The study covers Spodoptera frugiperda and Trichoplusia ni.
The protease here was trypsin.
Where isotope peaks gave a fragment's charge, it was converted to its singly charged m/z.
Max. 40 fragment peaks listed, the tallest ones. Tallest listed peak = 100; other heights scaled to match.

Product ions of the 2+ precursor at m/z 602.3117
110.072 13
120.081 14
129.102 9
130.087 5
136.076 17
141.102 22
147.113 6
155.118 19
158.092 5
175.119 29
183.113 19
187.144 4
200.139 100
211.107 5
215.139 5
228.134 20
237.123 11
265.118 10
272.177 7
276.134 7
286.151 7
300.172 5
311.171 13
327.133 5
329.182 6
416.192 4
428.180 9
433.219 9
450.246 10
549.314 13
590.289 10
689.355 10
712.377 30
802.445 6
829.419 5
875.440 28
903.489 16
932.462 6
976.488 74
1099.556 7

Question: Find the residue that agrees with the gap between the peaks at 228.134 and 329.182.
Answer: The peaks are 101.048 apart, matching threonine (T) with residue mass 101.048.

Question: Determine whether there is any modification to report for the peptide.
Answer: The answer is no.

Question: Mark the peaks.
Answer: 175.12 -> y1 | 450.25 -> y3 | 549.31 -> y4 | 712.38 -> y5 | 875.44 -> y6 | 976.49 -> y7 | 228.13 -> b2 | 329.18 -> b3 | 158.09 -> y1-NH3 | 286.15 -> y2-NH3 | 433.22 -> y3-NH3 | 211.11 -> b2-NH3 | 311.17 -> b3-H2O | 200.14 -> a2 | 187.14 -> internal IT-CO | 215.14 -> internal IT | 237.12 -> internal TY-CO | 265.12 -> internal TY | 276.13 -> internal FQ | 327.13 -> internal YY | 428.18 -> internal TYY | 120.08 -> imm(F) | 136.08 -> imm(Y)

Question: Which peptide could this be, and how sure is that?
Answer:
* NITYYVFQR 99%